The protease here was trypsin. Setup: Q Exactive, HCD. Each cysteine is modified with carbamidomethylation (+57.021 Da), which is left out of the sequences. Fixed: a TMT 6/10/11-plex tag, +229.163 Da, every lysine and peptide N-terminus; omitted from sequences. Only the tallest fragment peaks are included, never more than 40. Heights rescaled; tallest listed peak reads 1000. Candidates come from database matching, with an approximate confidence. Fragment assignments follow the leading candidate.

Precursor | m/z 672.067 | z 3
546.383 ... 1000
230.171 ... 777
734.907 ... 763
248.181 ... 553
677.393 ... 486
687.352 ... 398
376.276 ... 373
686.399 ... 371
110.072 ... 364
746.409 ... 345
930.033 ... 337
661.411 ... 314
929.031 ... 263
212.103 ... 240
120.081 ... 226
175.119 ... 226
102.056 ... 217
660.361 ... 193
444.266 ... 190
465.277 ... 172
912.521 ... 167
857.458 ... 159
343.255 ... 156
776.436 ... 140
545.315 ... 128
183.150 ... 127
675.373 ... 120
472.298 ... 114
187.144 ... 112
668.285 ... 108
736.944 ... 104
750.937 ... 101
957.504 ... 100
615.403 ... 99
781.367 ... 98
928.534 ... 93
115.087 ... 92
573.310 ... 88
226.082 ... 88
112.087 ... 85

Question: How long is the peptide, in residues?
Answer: A total of 14 residues.

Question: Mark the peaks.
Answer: 376.276 -> y1, 546.383 -> y3, 661.411 -> y4, 776.436 -> y5, 343.255 -> b1, 472.298 -> b2, 660.361 -> b4, 465.277 -> b6^2, 677.393 -> b10^2, 734.907 -> b11^2, 912.521 -> b6-NH3, 102.056 -> imm E, 112.087 -> imm R-NH3, 230.171 -> whole tag

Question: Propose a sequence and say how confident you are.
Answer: LEGMLRPLVDN[+0.9840]GLK - 0.99

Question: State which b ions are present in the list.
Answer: b1, b2, b4, b6, b10 and b11.

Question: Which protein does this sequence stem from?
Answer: Multifunctional fusion protein (LOC100699899, I3K4Z7), residues 63 to 76.

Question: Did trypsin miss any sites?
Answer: Zero.